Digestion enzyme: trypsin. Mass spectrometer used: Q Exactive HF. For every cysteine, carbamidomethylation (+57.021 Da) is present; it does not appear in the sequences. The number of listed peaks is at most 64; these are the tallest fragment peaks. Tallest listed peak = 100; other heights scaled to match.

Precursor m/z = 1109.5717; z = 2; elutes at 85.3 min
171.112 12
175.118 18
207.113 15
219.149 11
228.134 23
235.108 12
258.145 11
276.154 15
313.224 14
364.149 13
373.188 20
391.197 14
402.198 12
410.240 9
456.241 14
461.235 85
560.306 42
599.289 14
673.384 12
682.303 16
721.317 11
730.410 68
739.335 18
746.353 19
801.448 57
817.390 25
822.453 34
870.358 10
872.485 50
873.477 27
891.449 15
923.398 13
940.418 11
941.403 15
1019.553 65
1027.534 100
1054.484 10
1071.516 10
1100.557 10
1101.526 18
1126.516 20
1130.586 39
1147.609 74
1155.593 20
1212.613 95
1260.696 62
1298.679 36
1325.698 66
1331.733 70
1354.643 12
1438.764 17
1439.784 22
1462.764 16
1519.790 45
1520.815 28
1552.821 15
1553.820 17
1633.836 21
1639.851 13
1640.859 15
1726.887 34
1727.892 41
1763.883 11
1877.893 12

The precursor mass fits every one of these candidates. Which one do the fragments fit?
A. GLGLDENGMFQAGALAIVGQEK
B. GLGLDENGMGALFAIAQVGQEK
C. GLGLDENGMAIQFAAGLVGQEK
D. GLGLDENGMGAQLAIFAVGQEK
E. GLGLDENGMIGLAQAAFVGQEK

Candidate C. The number of matched b and y ions is 12 for A, 12 for B, 19 for C, 11 for D and 11 for E.

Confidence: fairly confident, 90%
Annotation:
461.235: y4
1147.609: y11
1331.733: y13
730.410: y7
1019.553: y10
1260.696: y12
801.448: y8
872.485: y9
1519.790: y15
560.306: y5
1130.586: y11-17
228.134: b3
1633.836: y16
373.188: internal-GMAI
739.335: b8-17
1462.764: y14
682.303: b7-17
276.154: y2
941.403: b10-17
456.241: b5
171.112: b2
673.384: y6
1877.893: y18
258.145: y2-18
940.418: b10-18
870.358: b9-17
1071.516: b11
1054.484: b11-17
1100.557: parent-18^2